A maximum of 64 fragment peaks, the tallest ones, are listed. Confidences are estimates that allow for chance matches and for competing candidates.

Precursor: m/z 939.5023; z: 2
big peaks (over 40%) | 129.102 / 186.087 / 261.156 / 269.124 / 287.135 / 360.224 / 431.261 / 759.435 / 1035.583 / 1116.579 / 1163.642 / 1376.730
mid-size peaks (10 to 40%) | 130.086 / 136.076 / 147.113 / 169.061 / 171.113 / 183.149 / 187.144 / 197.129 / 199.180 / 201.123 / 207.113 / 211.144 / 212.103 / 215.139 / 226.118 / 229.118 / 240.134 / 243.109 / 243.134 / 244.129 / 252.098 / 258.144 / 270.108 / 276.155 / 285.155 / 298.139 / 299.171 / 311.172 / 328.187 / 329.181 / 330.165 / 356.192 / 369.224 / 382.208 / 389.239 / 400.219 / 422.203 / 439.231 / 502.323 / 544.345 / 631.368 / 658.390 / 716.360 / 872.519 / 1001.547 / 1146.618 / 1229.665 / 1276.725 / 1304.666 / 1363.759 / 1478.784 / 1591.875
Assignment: GQTLDSLQYLTNLAVNK
Match confidence: 0.99
Modifications: none
Elemental formula: C82H136N22O28
Calculated monoisotopic mass: 1876.9894 Da
Precursor mass error: +0.3 ppm
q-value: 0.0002
From protein: RNA-binding protein KhpB (khpB, C7GCL1)
Position in protein: 108-124
Taxon: Roseburia intestinalis
Observed mass: 1876.990 Da
Residues the ladder does not order: G1-Q2
Peak annotations: y1 = 147.113; y2 = 261.156; y3 = 360.224; y4 = 431.261; y5 = 544.345; y6 = 658.390; y7 = 759.435; y8 = 872.519; y9 = 1035.583; y10 = 1163.642; y11 = 1276.725; y12 = 1363.759; y13 = 1478.784; y14 = 1591.875; b2 = 186.087; b3 = 287.135; b4 = 400.219; y1-H2O = 129.102; y1-NH3 = 130.086; y2-NH3 = 244.129; y10-NH3 = 1146.618; b2-NH3 = 169.061; b3-H2O = 269.124; b3-NH3 = 270.108; b4-H2O = 382.208; AV internal = 171.113; TL-CO internal = 187.144; TL-H2O internal = 197.129; SL internal = 201.123; TL internal = 215.139; LD internal = 229.118; AVN internal = 285.155; NLA internal = 299.171; SLQ-H2O internal = 311.172; SLQ internal = 329.181; TLD internal = 330.165; immonium Y = 136.076

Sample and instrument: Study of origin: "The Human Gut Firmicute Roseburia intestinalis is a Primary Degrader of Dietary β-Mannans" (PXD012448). The sample is from Roseburia intestinalis L1-82. The sample: strain: L1-82; genome: PRJNA30005; medium: YCFA with 0.5% acetylated galactoglucomannan; time: mid-exponential phase. Enzyme: trypsin. The peptide ions were fragmented by HCD; the mass spectrometer was Q Exactive.